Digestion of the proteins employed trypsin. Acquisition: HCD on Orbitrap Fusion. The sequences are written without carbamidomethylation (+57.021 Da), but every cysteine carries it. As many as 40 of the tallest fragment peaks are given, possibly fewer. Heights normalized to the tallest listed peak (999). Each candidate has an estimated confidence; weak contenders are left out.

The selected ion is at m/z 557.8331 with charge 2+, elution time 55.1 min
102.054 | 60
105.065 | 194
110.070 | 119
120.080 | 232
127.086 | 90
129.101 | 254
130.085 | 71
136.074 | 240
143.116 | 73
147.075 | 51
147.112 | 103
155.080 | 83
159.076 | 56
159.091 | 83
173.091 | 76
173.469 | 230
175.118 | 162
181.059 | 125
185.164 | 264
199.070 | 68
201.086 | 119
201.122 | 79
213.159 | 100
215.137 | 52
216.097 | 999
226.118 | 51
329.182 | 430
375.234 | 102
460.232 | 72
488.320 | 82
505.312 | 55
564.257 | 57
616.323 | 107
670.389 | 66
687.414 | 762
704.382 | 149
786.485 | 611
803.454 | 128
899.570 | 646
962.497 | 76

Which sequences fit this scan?
SQLVQALTVR
How sure: 99%

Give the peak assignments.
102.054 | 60 n/a
105.065 | 194 n/a
110.070 | 119 n/a
120.080 | 232 n/a
127.086 | 90 n/a
129.101 | 254 n/a
130.085 | 71 n/a
136.074 | 240 n/a
143.116 | 73 n/a
147.075 | 51 n/a
147.112 | 103 n/a
155.080 | 83 n/a
159.076 | 56 n/a
159.091 | 83 n/a
173.091 | 76 n/a
173.469 | 230 n/a
175.118 | 162 y1
181.059 | 125 n/a
185.164 | 264 internal LV-CO
199.070 | 68 b2-NH3
201.086 | 119 n/a
201.122 | 79 internal TV
213.159 | 100 internal LV
215.137 | 52 internal LT
216.097 | 999 b2
226.118 | 51 n/a
329.182 | 430 b3
375.234 | 102 y3
460.232 | 72 n/a
488.320 | 82 y4
505.312 | 55 y9-H2O(2+)
564.257 | 57 n/a
616.323 | 107 n/a
670.389 | 66 y6-NH3
687.414 | 762 y6
704.382 | 149 n/a
786.485 | 611 y7
803.454 | 128 n/a
899.570 | 646 y8
962.497 | 76 n/a